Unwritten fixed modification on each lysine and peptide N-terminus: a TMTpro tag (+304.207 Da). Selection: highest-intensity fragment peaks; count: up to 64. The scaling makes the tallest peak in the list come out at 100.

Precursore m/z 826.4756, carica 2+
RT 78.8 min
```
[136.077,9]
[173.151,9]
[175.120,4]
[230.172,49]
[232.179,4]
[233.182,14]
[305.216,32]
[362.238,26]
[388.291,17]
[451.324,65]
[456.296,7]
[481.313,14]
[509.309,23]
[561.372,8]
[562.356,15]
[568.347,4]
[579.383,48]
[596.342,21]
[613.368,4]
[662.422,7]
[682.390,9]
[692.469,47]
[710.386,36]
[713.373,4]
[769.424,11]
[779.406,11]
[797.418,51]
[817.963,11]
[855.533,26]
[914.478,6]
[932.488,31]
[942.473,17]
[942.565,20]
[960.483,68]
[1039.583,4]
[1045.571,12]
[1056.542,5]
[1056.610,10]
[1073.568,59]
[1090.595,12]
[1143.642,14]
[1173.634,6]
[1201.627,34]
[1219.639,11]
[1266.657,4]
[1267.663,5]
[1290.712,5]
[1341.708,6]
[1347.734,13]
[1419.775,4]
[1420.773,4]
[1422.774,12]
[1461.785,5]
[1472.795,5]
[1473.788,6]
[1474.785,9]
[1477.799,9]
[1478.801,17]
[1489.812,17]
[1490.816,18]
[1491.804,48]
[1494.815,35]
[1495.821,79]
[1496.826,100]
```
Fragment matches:
- 136.08: immonium Y
- 305.22: tag ion
- 362.24: b1
- 451.32: y1
- 481.31: a2
- 509.31: b2
- 561.37: y2-H2O
- 562.36: y2-NH3
- 568.35: a3
- 579.38: y2
- 596.34: b3
- 682.39: a4
- 692.47: y3
- 710.39: b4
- 769.42: a5
- 779.41: b5-H2O
- 797.42: b5
- 817.96: precursor-NH3^2+
- 855.53: y4
- 932.49: a6
- 942.47: b6-H2O
- 942.57: y5
- 960.48: b6
- 1039.58: y6-NH3
- 1045.57: a7
- 1056.54: b7-NH3
- 1056.61: y6
- 1073.57: b7
- 1143.64: y7
- 1173.63: a8
- 1201.63: b8
- 1290.71: y8
Ranking:
- GFSNSYLQK | very high, 99%
Mods: only the fixed ones; Error: +8.5 ppm; Measured neutral mass: 1650.937 Da; Residues whose order the peaks leave open: none

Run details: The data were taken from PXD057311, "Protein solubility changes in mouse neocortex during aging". Source species: Mus musculus. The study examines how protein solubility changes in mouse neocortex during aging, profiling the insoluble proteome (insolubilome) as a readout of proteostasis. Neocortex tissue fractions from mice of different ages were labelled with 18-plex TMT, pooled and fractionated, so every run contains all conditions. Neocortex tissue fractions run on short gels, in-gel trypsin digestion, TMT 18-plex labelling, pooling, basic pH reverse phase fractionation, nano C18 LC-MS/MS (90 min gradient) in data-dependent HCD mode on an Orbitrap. Experimental condition: run type: fraction series; material: neocortex; fraction: basic pH fraction 20. Protein cleavage by trypsin. Precursors were fragmented using HCD; instrument: Orbitrap Exploris 480.